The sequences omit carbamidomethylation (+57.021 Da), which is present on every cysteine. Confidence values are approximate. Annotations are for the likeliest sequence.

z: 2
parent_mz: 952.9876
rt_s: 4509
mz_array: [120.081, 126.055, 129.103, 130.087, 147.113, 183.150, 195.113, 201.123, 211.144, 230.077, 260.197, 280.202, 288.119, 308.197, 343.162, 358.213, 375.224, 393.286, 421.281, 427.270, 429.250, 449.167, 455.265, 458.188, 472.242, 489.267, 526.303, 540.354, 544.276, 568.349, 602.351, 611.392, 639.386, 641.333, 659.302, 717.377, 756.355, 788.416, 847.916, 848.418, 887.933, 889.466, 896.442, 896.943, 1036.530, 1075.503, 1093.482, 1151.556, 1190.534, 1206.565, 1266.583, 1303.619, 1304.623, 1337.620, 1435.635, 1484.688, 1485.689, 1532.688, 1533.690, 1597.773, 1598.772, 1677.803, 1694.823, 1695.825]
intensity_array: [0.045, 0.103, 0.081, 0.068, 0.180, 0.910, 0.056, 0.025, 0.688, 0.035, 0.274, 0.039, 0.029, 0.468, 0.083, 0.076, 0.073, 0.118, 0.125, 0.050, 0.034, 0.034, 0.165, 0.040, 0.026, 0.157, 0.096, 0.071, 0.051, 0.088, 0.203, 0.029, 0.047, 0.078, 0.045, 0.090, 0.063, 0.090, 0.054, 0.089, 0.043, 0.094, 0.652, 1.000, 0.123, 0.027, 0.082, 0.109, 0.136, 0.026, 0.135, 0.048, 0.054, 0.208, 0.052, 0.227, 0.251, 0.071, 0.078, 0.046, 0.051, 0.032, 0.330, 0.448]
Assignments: y1 +K at 147.113 | y2 +I at 260.197 | y3 +D at 375.224 | y4 +N at 489.267 | y5 +I at 602.351 | y6 +D at 717.377 | y7 +A at 788.416 | y8 +T at 889.466 | y9 +F at 1036.530 | y10 +D at 1151.556 | y11 +D at 1266.583 | y12 +A at 1337.620 | y13 +F at 1484.688 | y14 +I at 1597.773 | y15 +P at 1694.823 | y15++ at 847.916 | y16++ +P at 896.442 | b2 +LP at 211.144 | b3 +P at 308.197 | b4 +I at 421.281 | b5 +F at 568.349 | b6 +A at 639.386 | b12 at 1303.619 | y1-H2O at 129.103 | y1-NH3 at 130.087 | y4-NH3 at 472.242 | y15-NH3 at 1677.803 | y16-NH3++ at 887.933 | a2 at 183.150 | a3 at 280.202 | a4 at 393.286 | a5 at 540.354 | a6 at 611.392 | int(PP) at 195.113 | int(ND) at 230.077 | int(TAD) at 288.119 | int(DIN) at 343.162 | int(PIF) at 358.213 | int(PIFA) at 429.250 | int(FADD) at 449.167 | int(PPIF) at 455.265 | int(DIND) at 458.188 | int(PPIFA) at 526.303 | int(PIFAD) at 544.276 | int(PPIFAD) at 641.333 | int(PIFADD) at 659.302 | imm F at 120.081 | y15++ isotope at 848.418 | y16++ isotope at 896.943 | b12 isotope at 1304.623 | y13 isotope at 1485.689 | y14 isotope at 1598.772 | y15 isotope at 1695.825
Best hit: LPPIFADDFTADINDIK
Confidence: confident
Also possible: none in contention
Modifications: none; Molecular formula: C88H133N19O28; Monoisotopic mass: 1903.9567 Da; Protein match: Uncharacterized protein LOC116297541 (LOC116297541, A0A6P8I287); Observed mass: 1903.961 Da; Order not shown by the fragments: none

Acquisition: Source organism: Actinia fragacea. Recorded for this sample: extract: SDT buffer protein extract, trypsin digest. The digestion used trypsin. Tandem mass spectra were obtained on Q Exactive HF by means of HCD fragmentation.